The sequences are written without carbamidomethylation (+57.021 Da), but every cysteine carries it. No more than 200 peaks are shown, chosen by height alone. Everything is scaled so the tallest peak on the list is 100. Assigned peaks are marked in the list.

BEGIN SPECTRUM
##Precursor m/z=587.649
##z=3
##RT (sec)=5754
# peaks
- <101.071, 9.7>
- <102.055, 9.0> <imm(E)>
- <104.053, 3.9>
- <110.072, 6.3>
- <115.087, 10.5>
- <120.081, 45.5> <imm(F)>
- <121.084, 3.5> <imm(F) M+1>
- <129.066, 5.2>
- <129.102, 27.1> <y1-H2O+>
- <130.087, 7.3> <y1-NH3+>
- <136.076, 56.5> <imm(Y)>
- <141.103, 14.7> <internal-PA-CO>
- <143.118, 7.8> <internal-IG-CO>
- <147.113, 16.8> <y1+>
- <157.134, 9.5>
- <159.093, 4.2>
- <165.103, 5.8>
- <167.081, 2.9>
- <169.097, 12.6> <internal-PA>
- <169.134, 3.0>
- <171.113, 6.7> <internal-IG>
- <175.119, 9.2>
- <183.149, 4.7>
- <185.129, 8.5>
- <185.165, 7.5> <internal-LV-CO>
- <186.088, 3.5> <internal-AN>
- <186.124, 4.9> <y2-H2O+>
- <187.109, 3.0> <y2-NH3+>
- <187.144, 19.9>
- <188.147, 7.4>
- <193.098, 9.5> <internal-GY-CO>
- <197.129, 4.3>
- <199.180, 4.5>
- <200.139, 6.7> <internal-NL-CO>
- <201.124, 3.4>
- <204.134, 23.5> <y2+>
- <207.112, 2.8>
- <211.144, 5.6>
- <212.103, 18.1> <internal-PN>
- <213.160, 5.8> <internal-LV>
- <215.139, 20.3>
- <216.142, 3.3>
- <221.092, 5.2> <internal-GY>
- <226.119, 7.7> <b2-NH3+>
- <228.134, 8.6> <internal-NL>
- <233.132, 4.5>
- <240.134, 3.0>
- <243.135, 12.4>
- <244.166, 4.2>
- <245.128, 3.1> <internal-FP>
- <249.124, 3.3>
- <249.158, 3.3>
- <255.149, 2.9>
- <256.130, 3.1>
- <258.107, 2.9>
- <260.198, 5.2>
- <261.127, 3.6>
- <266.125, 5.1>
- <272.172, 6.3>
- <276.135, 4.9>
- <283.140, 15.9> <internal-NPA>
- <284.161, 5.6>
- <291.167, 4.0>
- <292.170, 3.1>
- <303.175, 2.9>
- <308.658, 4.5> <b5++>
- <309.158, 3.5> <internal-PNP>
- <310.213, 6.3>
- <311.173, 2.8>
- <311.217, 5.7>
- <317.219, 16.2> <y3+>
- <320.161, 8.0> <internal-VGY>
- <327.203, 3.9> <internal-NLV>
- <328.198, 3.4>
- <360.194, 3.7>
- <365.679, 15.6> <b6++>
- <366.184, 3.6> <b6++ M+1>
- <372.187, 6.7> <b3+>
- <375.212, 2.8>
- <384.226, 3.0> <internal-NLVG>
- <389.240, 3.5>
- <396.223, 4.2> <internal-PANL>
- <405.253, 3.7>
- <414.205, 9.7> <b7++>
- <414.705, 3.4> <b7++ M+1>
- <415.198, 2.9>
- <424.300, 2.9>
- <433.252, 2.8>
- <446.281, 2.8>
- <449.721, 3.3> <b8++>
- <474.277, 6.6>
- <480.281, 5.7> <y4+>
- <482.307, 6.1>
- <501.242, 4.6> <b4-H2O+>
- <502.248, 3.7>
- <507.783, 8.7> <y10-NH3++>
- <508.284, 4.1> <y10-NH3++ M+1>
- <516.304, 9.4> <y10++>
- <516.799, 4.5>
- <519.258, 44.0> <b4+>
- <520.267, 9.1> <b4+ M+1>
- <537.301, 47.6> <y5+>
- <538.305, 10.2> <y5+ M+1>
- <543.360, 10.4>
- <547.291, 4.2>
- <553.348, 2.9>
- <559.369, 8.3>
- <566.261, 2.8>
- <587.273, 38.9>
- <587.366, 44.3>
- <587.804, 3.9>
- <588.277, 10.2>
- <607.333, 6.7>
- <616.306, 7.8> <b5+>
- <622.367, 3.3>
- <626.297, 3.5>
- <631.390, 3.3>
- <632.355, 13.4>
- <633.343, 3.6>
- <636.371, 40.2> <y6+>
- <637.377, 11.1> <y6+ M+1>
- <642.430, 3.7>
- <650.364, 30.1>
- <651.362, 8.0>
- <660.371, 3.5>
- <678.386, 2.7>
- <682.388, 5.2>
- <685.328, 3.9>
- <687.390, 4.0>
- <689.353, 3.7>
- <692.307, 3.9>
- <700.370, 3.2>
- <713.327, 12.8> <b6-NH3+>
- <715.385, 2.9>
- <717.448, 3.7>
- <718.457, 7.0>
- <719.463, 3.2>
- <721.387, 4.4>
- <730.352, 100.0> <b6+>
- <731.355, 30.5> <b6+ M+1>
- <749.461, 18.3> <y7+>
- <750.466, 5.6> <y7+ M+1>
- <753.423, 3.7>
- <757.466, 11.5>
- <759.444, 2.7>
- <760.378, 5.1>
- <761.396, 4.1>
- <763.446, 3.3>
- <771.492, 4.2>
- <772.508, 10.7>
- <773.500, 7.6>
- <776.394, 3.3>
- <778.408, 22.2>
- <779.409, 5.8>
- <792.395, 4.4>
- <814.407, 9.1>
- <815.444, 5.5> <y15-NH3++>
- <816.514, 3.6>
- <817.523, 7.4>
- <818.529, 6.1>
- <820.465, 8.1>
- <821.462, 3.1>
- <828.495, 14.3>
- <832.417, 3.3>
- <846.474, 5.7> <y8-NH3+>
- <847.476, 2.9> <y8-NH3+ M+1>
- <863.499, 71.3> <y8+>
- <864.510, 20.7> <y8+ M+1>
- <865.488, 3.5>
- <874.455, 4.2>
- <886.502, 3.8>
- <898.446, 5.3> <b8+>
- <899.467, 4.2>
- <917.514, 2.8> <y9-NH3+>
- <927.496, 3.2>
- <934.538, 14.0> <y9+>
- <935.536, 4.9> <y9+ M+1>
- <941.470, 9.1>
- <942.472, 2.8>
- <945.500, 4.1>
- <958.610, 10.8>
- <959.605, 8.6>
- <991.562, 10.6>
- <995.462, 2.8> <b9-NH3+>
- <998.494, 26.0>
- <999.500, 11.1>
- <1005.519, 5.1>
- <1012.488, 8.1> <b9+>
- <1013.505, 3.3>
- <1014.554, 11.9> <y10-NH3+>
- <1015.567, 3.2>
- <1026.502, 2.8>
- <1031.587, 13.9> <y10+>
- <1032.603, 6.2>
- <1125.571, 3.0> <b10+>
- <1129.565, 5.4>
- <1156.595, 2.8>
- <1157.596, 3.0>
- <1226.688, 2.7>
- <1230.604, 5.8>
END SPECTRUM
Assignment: NKEFPNPANLVGYIGK
Confidence in the match: 0.99
Could also be: nothing close
Mods: none; Chemical formula: C81H125N21O23; Theoretical neutral mass: 1759.9257 Da; Share of listed intensity explained: 53%; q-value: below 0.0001; Neutral mass: 1759.925 Da; Order not shown by the fragments: N1-E3
Apparently also in the isolation window: HQVATLLGYGNFAELK, charge 3, m/z 587.65; its peaks: 260.198: y2+ | 266.125: b2+ | 389.240: y3+ | 650.364: b6+ | 721.387: y6+ | 763.446: b7+ | 778.408: y7+ | 820.465: b8+ | 941.470: y8+ | 998.494: y9+

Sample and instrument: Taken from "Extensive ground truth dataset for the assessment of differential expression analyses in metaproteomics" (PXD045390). The proteins had been digested by trypsin. The fragmentation method was HCD, and the measurements were made on Orbitrap Exploris 480.